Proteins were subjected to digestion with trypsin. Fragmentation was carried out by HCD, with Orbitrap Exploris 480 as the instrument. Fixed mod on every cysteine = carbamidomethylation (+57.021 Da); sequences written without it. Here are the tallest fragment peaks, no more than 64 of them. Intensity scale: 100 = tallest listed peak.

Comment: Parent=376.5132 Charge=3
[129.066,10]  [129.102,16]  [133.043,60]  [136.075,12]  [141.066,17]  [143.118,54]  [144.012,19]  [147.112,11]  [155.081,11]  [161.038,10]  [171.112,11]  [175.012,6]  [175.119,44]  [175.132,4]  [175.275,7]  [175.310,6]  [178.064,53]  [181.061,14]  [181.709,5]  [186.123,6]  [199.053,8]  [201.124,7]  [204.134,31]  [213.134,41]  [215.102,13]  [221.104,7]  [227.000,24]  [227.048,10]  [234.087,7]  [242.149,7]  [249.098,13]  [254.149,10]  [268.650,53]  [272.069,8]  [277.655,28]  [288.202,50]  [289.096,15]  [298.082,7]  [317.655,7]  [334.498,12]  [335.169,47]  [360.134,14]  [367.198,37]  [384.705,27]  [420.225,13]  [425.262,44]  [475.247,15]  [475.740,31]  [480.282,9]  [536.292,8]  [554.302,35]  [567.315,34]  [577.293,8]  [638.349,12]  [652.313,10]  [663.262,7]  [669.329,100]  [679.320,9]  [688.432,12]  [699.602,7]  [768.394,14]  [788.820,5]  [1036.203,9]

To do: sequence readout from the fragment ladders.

The 3+ precursor ion, m/z 376.5132, has neutral mass 1126.518 Da.

Start at 19.018 (water plus a proton) and follow the y series from the C-terminus:
y1 175.119: +156.101 = R
y2 288.202: +113.083 = L/I
y3 425.262: +137.060 = H
y4 554.302: +129.040 = E
y5 669.329: +115.027 = D
y6 768.394: +99.065 = V
Taking the last y ion from MH+ leaves 359.13 = a gap that this step does not resolve

b ladder from the N-terminus, baseline proton = 1.007:
b2 289.096: +288.089 = a gap that could be C(+57.02) + Q
b3 360.134: +71.038 = A

These steps get as far as [288.089 Da]AVDEHLR, leaving the gaps open. Leu and Ile weigh the same, so both are written L.

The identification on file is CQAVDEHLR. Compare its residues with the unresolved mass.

Gap 288.089 -> C(+57.02)Q (288.089)
Total: 1126.519 Da calculated, 1126.518 Da from the precursor.

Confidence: near certain, 99%
Annotated peaks: y_1 = 175.119 | y_2 = 288.202 | y_3 = 425.262 | y_3^2 = 213.134 | y_4 = 554.302 | y_4^2 = 277.655 | y_5 = 669.329 | y_5^2 = 335.169 | y_6 = 768.394 | y_6^2 = 384.705 | y_7^2 = 420.225 | b_2 = 289.096 | b_3 = 360.134 | y_4-18 = 536.292 | y_4-18^2 = 268.650 | y_8-18^2 = 475.247 | y_8-17^2 = 475.740 | b_2-17 = 272.069 | a_1 = 133.043 | AV-28 internal = 143.118 | AV internal = 171.112 | VD internal = 215.102